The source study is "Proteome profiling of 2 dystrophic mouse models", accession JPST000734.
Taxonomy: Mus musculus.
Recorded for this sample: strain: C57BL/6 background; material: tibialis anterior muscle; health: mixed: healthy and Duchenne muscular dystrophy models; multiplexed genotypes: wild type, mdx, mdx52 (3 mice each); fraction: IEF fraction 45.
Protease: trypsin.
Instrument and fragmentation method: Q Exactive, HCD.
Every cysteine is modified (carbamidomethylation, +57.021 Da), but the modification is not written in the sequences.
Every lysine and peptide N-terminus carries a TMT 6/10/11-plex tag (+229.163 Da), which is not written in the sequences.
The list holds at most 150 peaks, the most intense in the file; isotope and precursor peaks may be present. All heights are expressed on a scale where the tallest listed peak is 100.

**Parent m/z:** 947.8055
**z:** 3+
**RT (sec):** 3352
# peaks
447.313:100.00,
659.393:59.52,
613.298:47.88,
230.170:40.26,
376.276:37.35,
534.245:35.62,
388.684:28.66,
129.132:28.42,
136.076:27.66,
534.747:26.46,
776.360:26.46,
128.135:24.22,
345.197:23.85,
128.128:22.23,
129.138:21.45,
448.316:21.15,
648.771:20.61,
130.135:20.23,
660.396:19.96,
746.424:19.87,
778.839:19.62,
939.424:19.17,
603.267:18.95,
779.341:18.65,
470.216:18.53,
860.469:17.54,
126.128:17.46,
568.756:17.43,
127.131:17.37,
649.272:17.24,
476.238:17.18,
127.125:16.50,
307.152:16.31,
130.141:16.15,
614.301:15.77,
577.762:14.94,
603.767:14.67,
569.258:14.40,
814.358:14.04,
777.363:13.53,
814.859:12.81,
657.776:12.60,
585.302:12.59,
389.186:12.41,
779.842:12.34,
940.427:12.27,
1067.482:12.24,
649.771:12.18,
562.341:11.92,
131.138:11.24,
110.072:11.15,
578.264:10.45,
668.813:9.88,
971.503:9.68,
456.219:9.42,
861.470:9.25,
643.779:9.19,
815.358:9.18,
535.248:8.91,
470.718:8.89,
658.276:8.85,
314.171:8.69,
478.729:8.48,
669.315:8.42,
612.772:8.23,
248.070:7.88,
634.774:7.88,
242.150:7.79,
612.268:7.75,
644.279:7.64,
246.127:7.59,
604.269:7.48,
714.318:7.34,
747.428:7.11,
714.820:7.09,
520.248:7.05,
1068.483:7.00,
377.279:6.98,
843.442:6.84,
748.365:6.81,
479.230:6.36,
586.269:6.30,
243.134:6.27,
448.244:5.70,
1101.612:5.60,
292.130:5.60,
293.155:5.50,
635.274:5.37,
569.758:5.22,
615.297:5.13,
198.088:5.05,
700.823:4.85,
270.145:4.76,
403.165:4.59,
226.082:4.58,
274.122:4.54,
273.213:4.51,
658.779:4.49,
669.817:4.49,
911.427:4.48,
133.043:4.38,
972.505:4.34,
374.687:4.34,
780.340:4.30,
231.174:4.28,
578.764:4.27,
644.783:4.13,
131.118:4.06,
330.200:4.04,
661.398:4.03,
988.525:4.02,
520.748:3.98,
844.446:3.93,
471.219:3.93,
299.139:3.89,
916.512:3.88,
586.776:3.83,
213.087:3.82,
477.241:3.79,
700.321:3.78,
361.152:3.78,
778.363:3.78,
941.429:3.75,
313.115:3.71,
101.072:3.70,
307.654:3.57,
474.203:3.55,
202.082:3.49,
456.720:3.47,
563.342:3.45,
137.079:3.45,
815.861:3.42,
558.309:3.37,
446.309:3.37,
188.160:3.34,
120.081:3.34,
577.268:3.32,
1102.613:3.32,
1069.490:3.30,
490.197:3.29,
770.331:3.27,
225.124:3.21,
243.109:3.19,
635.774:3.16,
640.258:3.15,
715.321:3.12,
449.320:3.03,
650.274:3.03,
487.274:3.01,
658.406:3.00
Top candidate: DMHYYQSCLEAILQNSPDAK
Estimated probability: 99%
Mods: only the fixed ones
Calculated mass: 2840.3879 Da
Intensity explained: 85%
Bonds covered: 19 of 19
Protein match: Ras-related GTP-binding protein A (Rraga, Q80X95)
Protein's organism: Mus musculus
Neutral mass: 2840.395 Da
Residues the ladder does not order: none
Peak identities: {"447.313": "y2+", "659.393": "y4+", "613.298": "b3+", "230.170": "tag ion", "376.276": "y1+", "534.245": "b6++", "388.684": "b4++", "129.132": "tag reporter", "136.076": "Y immonium", "534.747": "b6++ 13C", "776.360": "b4+", "128.135": "tag reporter", "345.197": "b1+", "128.128": "tag reporter", "129.138": "tag reporter", "448.316": "y2+ 13C", "648.771": "b8-H2O++", "130.135": "tag reporter", "660.396": "y4+ 13C", "746.424": "y5+", "778.839": "b10++", "939.424": "b5+", "779.341": "b10++ 13C", "470.216": "b5++", "860.469": "y6+", "126.128": "tag reporter", "568.756": "b7-H2O++", "127.131": "tag reporter", "649.272": "b8-H2O++ 13C", "476.238": "b2+", "127.125": "tag reporter", "307.152": "b3++", "130.141": "tag reporter", "614.301": "b3+ 13C", "577.762": "b7++", "569.258": "b7-H2O++ 13C", "814.358": "b11++", "777.363": "b4+ 13C", "814.859": "b11++ 13C", "657.776": "b8++", "585.302": "a3+", "389.186": "b4++ 13C", "779.842": "b10++ 13C2", "940.427": "b5+ 13C", "1067.482": "b6+", "649.771": "b8-H2O++ 13C2", "562.341": "y3+", "131.138": "tag reporter", "110.072": "H immonium", "578.264": "b7++ 13C", "971.503": "y7-NH3+", "861.470": "y6+ 13C", "815.358": "b11++ 13C2", "535.248": "b6++ 13C2", "470.718": "b5++ 13C", "658.276": "b8++ 13C", "314.171": "LEA internal", "248.070": "SC internal", "242.150": "LQ internal", "246.127": "CL-CO internal", "714.318": "b9++", "747.428": "y5+ 13C", "714.820": "b9++ 13C", "1068.483": "b6+ 13C", "377.279": "y1+ 13C", "843.442": "y6-NH3+", "748.365": "a4+", "243.134": "LE internal", "448.244": "a2+", "1101.612": "y8+", "292.130": "YQ internal", "569.758": "b7-H2O++ 13C2", "403.165": "CLE internal", "274.122": "CL internal", "658.779": "b8++ 13C2", "911.427": "a5+", "133.043": "C(cam) immonium", "972.505": "y7-NH3+ 13C", "780.340": "b10++ 13C3", "231.174": "tag ion 13C", "578.764": "b7++ 13C2", "330.200": "y4++", "661.398": "y4+ 13C2", "988.525": "y7+", "844.446": "y6-NH3+ 13C", "471.219": "b5++ 13C2", "213.087": "PD internal", "477.241": "b2+ 13C", "361.152": "SCL internal", "778.363": "b4+ 13C2", "941.429": "b5+ 13C2", "101.072": "Q immonium", "307.654": "b3++ 13C", "474.203": "CLEA internal", "202.082": "NS internal", "563.342": "y3+ 13C", "137.079": "Y immonium 13C", "815.861": "b11++ 13C3", "1102.613": "y8+ 13C", "1069.490": "b6+ 13C2", "490.197": "SCLE internal", "770.331": "b10-NH3++", "225.124": "LE-H2O internal", "243.109": "QN internal", "715.321": "b9++ 13C2", "449.320": "y2+ 13C2", "650.274": "b8-H2O++ 13C3"}